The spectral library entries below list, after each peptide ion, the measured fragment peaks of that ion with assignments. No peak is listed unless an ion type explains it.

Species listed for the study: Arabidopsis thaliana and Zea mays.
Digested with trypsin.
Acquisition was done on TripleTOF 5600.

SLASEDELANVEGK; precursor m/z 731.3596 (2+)
173.131 83 a2
174.138 24 a2 isotope
201.128 100 b2
204.140 41 y2
315.169 35 y3-H2O
333.189 17 y3
461.159 35 internal SEDE
470.232 30 b5-H2O
529.272 30 y5-NH3
546.285 41 y5
585.260 24 b6-H2O
617.317 71 y6
827.382 19 b8-H2O
859.452 51 y8
974.452 44 y9
1103.542 35 y10
1261.580 52 y12
Est. probability: 99%

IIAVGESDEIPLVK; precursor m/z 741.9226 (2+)
199.182 54 a2
227.178 96 b2
246.188 27 y2
298.211 59 b3
310.213 27 internal PLV
341.222 14 internal IAVG
456.325 100 y4
569.416 25 y5
813.488 19 y7
900.485 44 y8
1086.568 36 y10
1185.626 42 y11
1256.684 76 y12
Est. probability: 90%

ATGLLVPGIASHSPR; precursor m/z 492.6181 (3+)
143.121 3 internal GL-CO
145.100 9 a2
155.083 4 b2-H2O
171.114 2 internal GL
173.096 10 b2
185.169 3 internal LV-CO
212.107 15 b3-H2O
213.164 3 internal LV
227.179 2 internal LL
230.119 6 b3
268.170 6 internal PGI
272.168 6 y2
284.200 25 internal GLL
315.206 14 a4
343.200 8 b4
359.209 6 y3
367.237 3 internal LVPG
383.263 5 internal GLLV
385.247 2 internal TGLL
428.296 2 a5
438.269 2 b5-H2O
452.246 2 y9-H2O²⁺
456.286 4 b5
496.267 6 y4
537.341 3 b6-H2O
583.290 9 y5
652.412 4 b7
654.341 22 y6
767.422 3 y7
824.444 3 y8
921.490 100 y9
1020.571 21 y10
1133.655 12 y11
1303.753 20 y13
Est. probability: 99%